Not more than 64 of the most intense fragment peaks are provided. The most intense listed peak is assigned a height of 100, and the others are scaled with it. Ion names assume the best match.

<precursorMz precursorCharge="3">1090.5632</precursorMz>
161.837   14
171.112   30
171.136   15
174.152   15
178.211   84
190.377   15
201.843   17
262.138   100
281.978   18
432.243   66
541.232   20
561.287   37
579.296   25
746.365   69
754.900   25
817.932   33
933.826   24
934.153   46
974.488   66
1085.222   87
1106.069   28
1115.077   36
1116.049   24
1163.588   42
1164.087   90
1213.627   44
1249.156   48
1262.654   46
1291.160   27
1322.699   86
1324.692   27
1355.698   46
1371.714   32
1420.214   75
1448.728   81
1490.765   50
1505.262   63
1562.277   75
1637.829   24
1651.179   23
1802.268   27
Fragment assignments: 262.138: y2 +DK; 432.243: y4 +GL; 561.287: y5 +E; 746.365: y7 +GQ; 1371.714: y13; 974.488: y18^2; 1116.049: y21^2 +PAD; 171.112: b2 +VA; 1322.699: b13; 1106.069: b21^2; 1163.588: b22^2 +D; 1262.654: b24^2 +VV; 1291.160: b25^2 +G; 1562.277: b30^2; 1448.728: y27-18^2; 1490.765: b15-17; 1164.087: b22^2 M+1
Possible sequences:
1) VAQGDLTVRVPADNAEYVGVRDVVGQEGLDK - 90%
Modified residues: none
Calculated mass: 3268.6688 Da
Explained intensity: 53%
Cleavages seen: 12 of 30
Precursor neutral mass: 3268.668 Da
Order taken from the database: V1-A2, Q3-V10, P11-D13, N14-V18, G19-R21, G28-L29

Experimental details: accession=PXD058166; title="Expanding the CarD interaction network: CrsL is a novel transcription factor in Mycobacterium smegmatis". Sample origin: Mycolicibacterium smegmatis. Sample details: material: cells; genotype: CarD-FLAG; treatment: anhydrotetracycline induction; dose: 1 ng/mL anhydrotetracycline; time: stationary phase (24 h); medium: Middlebrook 7H9 with 0.2% glycerol and 0.05% Tween 80; extract: anti-FLAG immunoprecipitation eluate. Protease used: trypsin. Instrument: Orbitrap Fusion Lumos; fragmentation: HCD.